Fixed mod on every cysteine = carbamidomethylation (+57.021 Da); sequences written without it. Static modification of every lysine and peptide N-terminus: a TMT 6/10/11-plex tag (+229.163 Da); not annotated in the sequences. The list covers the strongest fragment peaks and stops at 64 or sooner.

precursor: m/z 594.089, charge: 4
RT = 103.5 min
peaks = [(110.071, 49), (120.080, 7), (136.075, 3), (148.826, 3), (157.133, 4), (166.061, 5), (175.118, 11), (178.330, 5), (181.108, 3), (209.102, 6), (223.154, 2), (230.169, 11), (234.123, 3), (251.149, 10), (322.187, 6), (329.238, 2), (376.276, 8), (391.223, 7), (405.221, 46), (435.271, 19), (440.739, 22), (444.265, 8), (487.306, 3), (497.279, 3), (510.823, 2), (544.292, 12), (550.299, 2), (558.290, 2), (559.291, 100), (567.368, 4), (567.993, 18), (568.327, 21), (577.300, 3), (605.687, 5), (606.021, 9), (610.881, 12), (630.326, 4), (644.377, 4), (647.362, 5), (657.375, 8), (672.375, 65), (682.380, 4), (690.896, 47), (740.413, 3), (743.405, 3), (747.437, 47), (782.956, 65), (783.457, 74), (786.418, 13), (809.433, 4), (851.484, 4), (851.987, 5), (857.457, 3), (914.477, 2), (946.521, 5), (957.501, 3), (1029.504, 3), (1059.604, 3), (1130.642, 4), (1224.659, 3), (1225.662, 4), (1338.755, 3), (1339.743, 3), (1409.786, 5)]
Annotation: 175.118 y1 | 435.271 y3 | 550.299 y4 | 510.823 y6^2 | 567.368 y7^2 | 610.881 y8^2 | 690.896 y9^2 | 747.437 y10^2 | 782.956 y11^2 | 851.484 y12^2 | 567.993 y12^3 | 605.687 y13^3 | 329.238 b1 | 444.265 b2 | 559.291 b3 | 672.375 b4 | 809.433 b5 | 405.221 b5^2 | 440.739 b6^2 | 497.279 b7^2 | 577.300 b8^2 | 644.377 a4 | 181.108 int HA-CO | 209.102 int HA | 223.154 int IH-CO | 251.149 int IH | 322.187 int IHA | 110.071 immonium H | 120.080 immonium F | 230.169 tag ion | 568.327 y12^3 M+1 | 606.021 y13^3 M+1 | 783.457 y11^2 M+1 | 851.987 y12^2 M+1
Peptide candidates:
* VDDIHAICSLLKDFLR: almost certain
Mods: only the fixed ones | Calculated monoisotopic mass: 2372.3292 Da | Share of listed intensity explained: 84% | Organism: Homo sapiens

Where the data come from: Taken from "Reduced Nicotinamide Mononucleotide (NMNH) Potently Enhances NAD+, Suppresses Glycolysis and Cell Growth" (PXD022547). The sample derives from Homo sapiens. Proteolytic enzyme: trypsin. Fragmentation: HCD; instrument: Orbitrap Fusion Lumos.